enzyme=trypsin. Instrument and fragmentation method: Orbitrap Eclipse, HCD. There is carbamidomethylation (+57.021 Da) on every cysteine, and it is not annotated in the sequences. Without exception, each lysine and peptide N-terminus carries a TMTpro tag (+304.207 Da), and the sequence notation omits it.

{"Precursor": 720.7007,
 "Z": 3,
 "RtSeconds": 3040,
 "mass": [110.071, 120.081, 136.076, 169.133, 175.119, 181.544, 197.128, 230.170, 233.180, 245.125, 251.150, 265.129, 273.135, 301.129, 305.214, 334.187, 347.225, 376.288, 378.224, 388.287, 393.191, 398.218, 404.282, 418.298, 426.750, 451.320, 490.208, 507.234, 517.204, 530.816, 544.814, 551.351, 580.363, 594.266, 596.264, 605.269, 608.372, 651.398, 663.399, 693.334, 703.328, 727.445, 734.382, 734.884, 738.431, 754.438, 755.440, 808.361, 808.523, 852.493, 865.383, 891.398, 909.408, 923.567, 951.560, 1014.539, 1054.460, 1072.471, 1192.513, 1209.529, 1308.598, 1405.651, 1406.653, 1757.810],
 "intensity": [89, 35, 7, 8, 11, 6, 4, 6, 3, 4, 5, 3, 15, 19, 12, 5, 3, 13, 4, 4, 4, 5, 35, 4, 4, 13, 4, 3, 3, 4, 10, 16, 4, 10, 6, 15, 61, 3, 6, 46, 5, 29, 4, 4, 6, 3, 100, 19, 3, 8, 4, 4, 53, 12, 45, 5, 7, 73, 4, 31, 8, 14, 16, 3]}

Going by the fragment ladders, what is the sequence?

The 3+ precursor at m/z 720.7007 corresponds to a neutral mass of 2159.080 Da.

Start at 19.018 (water plus a proton) and follow the y series from the C-terminus:
y1 175.119: +156.101 = R
y3 393.191: +218.072 = a mass that would fit A + M(+15.99), or M + S
y4 507.234: +114.043 = N
y5 594.266: +87.032 = S
y6 693.334: +99.068 = V
y7 808.361: +115.027 = D
y8 909.408: +101.047 = T
y9 1072.471: +163.063 = Y
y10 1209.529: +137.058 = H
y11 1308.598: +99.069 = V
y12 1405.651: +97.053 = P
Delta (MH+ - last y): 754.44 = a gap, not read here

b series from the N-terminal end, starting value H+ (1.007):
b1 404.282: +403.275 = V with the terminal +304.21
b2 551.351: +147.069 = F
b3 608.372: +57.021 = G
b4 755.440: +147.068 = F
b5 852.493: +97.053 = P
b6 951.560: +99.067 = V

The steps fix VFGFPVHYTDVSN{218.072}R, where a mass stands for residues that they leave open.

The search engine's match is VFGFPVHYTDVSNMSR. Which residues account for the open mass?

218.072 = MS (calculated 218.073)
Calculated mass 2159.079 Da; observed 2159.080 Da.

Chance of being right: 0.99
Fragment ions:
Imm-H 110.071
Imm-F 120.081
Imm-Y 136.076
int. PV-CO 169.133
y1+ 175.119
int. PV 197.128
y2-NH3+ 245.125
int. HY-CO 273.135
int. HY 301.129
whole tag 305.214
int. PVH 334.187
a1+ 376.288
y3+ 393.191
b1+ 404.282
y4-NH3+ 490.208
y4+ 507.234
int. HYTD 517.204
b7++ 544.814
b2+ 551.351
y5+ 594.266
y10-H2O++ 596.264
y10++ 605.269
b3+ 608.372
y6+ 693.334
y12++ 703.328
a4+ 727.445
b10++ 734.382
b10++ M+1 734.884
b4+ 755.440
y7+ 808.361
b5+ 852.493
y8-H2O+ 891.398
y8+ 909.408
a6+ 923.567
b6+ 951.560
y9-H2O+ 1054.460
y9+ 1072.471
y10-NH3+ 1192.513
y10+ 1209.529
y11+ 1308.598
y12+ 1405.651
y12+ M+1 1406.653